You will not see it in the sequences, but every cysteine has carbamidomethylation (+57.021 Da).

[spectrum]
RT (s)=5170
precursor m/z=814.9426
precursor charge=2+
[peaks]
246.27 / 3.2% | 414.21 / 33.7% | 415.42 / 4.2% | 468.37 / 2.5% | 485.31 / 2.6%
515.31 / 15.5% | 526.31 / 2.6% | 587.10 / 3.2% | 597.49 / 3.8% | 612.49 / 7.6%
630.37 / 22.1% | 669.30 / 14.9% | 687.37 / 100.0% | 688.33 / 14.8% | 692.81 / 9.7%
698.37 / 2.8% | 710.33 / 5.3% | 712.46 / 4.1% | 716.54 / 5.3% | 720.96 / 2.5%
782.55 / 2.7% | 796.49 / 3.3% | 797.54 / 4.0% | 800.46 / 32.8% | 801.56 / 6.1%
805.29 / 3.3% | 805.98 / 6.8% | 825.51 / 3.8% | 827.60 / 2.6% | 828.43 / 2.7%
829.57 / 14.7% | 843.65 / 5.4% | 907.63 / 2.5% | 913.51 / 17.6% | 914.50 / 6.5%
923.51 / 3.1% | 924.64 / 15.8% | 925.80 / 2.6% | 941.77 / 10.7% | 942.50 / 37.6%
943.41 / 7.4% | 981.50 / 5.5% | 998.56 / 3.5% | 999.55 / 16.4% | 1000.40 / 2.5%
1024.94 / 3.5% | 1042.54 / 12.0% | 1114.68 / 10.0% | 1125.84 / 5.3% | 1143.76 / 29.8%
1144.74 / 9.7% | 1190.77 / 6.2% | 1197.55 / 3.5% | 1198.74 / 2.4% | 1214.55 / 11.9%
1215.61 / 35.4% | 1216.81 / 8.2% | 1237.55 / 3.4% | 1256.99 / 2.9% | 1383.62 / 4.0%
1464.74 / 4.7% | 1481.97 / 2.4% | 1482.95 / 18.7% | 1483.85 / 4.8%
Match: AVN(deam)SITELIGDTPAVK 95%
Mods: deamidation on N3
Bonds covered: 10 of 15
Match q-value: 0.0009
Protein: Cysteine synthase (HNR31_003544, A0A7W0BZF2)
Protein positions: 4-19
Observed mass: 1627.871 Da
Annotation: 246.27 y_2 | 414.21 y_4 | 468.37 b_5-H2O | 515.31 y_5 | 630.37 y_6 | 669.30 y_7-H2O | 687.37 y_7 | 698.37 b_7-H2O | 782.55 y_8-H2O | 800.46 y_8 | 801.56 y_8 isotope | 805.98 p-H2O++ | 829.57 b_8 | 913.51 y_9 | 924.64 b_9-H2O | 925.80 b_9-H2O isotope | 942.50 b_9 | 943.41 b_9 isotope | 981.50 b_10-H2O | 999.55 b_10 | 1000.40 b_10 isotope | 1042.54 y_10 | 1114.68 b_11 | 1143.76 y_11 | 1144.74 y_11 isotope | 1197.55 b_12-H2O | 1215.61 b_12 | 1216.81 b_12 isotope | 1383.62 b_14 | 1464.74 b_15-H2O | 1482.95 b_15 | 1483.85 b_15 isotope

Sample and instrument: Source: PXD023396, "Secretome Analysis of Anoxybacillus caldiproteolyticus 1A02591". The sample was taken from Thermaerobacillus caldiproteolyticus. Recorded for this sample: strain: 1A02591; material: culture supernatant (secretome); medium: casein medium (0.3% casein, 0.2% yeast extract, artificial seawater, pH 7.5); time: 12 h growth at 55°C; extract: TCA/acetone precipitated proteins, trypsin digest; genome: JAEILW000000000. The protease used was trypsin. The instrument was LTQ Orbitrap Elite, and the fragmentation method was CID. MS2 resolution: low (0.5 m/z tolerance).